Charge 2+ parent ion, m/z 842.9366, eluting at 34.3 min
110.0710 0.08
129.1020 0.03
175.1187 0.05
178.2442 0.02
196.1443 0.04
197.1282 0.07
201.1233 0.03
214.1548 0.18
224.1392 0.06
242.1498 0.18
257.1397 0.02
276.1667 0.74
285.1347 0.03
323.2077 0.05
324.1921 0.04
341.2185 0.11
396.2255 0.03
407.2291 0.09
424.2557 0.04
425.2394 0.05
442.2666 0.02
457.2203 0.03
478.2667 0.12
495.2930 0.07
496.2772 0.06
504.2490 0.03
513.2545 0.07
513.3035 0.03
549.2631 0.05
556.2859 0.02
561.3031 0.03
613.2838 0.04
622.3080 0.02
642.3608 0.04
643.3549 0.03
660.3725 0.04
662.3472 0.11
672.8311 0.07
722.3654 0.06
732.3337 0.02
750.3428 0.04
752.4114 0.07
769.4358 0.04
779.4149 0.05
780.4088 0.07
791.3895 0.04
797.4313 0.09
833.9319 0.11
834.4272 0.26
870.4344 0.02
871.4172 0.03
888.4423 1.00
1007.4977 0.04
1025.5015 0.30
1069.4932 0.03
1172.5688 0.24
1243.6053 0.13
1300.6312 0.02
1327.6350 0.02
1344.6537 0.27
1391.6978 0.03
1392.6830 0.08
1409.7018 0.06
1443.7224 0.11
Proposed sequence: QLVTAFHPELGTDTR (prob. 99%)
Calculated monoisotopic mass: 1683.8580 Da; Mass error: +0.4 ppm; Bonds covered: 11 of 14; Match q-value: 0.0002; Taxon: Prevotella intermedia; Order not shown by the fragments: Q1-L2, G11-D13
Assignments: 110.0710 = immonium H; 175.1187 = y1; 201.1233 = VT internal; 214.1548 = a2; 224.1392 = b2-H2O; 242.1498 = b2; 257.1397 = FH-CO internal; 276.1667 = y2; 285.1347 = FH internal; 323.2077 = b3-H2O; 324.1921 = b3-NH3; 341.2185 = b3; 424.2557 = b4-H2O; 425.2394 = b4-NH3; 442.2666 = b4; 457.2203 = TAFH internal; 495.2930 = b5-H2O; 496.2772 = b5-NH3; 504.2490 = y9-H2O²⁺; 513.2545 = y9²⁺; 513.3035 = b5; 549.2631 = y5; 613.2838 = PELGTD internal; 622.3080 = y11²⁺; 642.3608 = b6-H2O; 660.3725 = b6; 662.3472 = y6; 672.8311 = y12²⁺; 722.3654 = y13²⁺; 769.4358 = a7; 779.4149 = b7-H2O; 780.4088 = b7-NH3; 791.3895 = y7; 797.4313 = b7; 833.9319 = precursor-H2O²⁺; 834.4272 = precursor-NH3²⁺; 870.4344 = y8-H2O; 871.4172 = y8-NH3; 888.4423 = y8; 1007.4977 = y9-H2O; 1025.5015 = y9; 1172.5688 = y10; 1243.6053 = y11; 1327.6350 = y12-NH3; 1344.6537 = y12; 1391.6978 = b13-H2O; 1392.6830 = b13-NH3; 1409.7018 = b13; 1443.7224 = y13

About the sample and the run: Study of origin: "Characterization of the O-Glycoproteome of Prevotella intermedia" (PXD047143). Sample: Prevotella intermedia ATCC 25611 = DSM 20706. Conditions of this sample: strain: ATCC 25611. For digestion, trypsin was used. Instrument: Orbitrap Fusion Lumos; fragmentation: HCD.